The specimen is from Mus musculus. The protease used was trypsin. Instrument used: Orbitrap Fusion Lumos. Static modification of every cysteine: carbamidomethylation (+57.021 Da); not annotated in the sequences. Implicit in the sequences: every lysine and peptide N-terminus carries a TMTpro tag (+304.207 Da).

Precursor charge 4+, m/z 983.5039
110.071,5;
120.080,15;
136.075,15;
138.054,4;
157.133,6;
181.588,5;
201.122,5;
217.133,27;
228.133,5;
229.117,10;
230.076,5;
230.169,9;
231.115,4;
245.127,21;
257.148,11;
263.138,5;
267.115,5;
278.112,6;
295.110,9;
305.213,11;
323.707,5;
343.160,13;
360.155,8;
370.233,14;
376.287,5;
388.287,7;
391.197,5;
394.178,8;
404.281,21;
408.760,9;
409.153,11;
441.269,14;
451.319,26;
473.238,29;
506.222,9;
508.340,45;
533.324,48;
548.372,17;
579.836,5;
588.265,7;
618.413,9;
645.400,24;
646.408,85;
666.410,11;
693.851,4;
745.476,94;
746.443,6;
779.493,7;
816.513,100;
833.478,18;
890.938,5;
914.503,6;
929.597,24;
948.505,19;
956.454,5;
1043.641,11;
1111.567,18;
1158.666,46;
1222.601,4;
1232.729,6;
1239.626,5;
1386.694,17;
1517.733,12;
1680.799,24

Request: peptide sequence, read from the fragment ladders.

The precursor at m/z 983.5039 with charge 4+ has a neutral mass of 3929.986 Da.

The y ladder begins at 19.018 (water plus a proton) and is read from the C-terminus:
y1 451.319: +432.301 = K(+304.21)
y2 508.340: +57.021 = G
y3 645.400: +137.060 = H
y4 746.443: +101.043 = T
y5 833.478: +87.035 = S
y6 948.505: +115.027 = D
y7 1111.567: +163.062 = Y
y8 1239.626: +128.059 = Q
y9 1386.694: +147.068 = F
y10 1517.733: +131.039 = M
y11 1680.799: +163.066 = Y
What remains between the final y ion and the whole peptide (MH+)? 2250.19 = a gap, not read here

b-ion series, N-terminus onward, starting at 1.007 (a proton):
b1 404.281: +403.274 = V with the terminal +304.21
b2 533.324: +129.043 = E
b3 646.408: +113.084 = L/I
b4 745.476: +99.068 = V
b5 816.513: +71.037 = A
b6 929.597: +113.084 = L/I
b7 1043.641: +114.044 = N
b8 1158.666: +115.025 = D

Between the cleavages of b 1158.666 and y 1680.799, by the precursor mass: 1092.54 = a gap, not read here

These singly charged ions give only part of the sequence: VELVALND<1092.54>YMFQYDSTHGK. L = Leu or Ile.

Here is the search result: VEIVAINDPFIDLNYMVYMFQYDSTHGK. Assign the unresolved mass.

1092.54: PFIDLNYMV, 1092.531 by calculation
Peptide mass: 3929.987 Da (calculated).

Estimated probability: 99%
Fragment annotation: imm. H = 110.07; imm. F = 120.08; imm. Y = 136.08; int(ID-CO) = 201.12; int(PF-CO) = 217.13; int(IN) = 228.13; int(ID) = 229.12; int(ND) = 230.08; int(MV) = 231.12; int(PF) = 245.13; int(VY) = 263.14; int(YM-CO) = 267.12; int(NY) = 278.11; int(YM) = 295.11; tag ion = 305.21; int(IND) = 343.16; int(DPF) = 360.16; a1+ = 376.29; int(LNY) = 391.20; int(YMV) = 394.18; b1+ = 404.28; int(NYM) = 409.15; y1+ = 451.32; int(DPFI) = 473.24; int(DLNY) = 506.22; y2+ = 508.34; b2+ = 533.32; a3+ = 618.41; y3+ = 645.40; b3+ = 646.41; y9++ = 693.85; b4+ = 745.48; y4+ = 746.44; b5+ = 816.51; y5+ = 833.48; b6+ = 929.60; y6+ = 948.51; b7+ = 1043.64; y7+ = 1111.57; b8+ = 1158.67; y8-NH3+ = 1222.60; y8+ = 1239.63; y9+ = 1386.69; y10+ = 1517.73; y11+ = 1680.80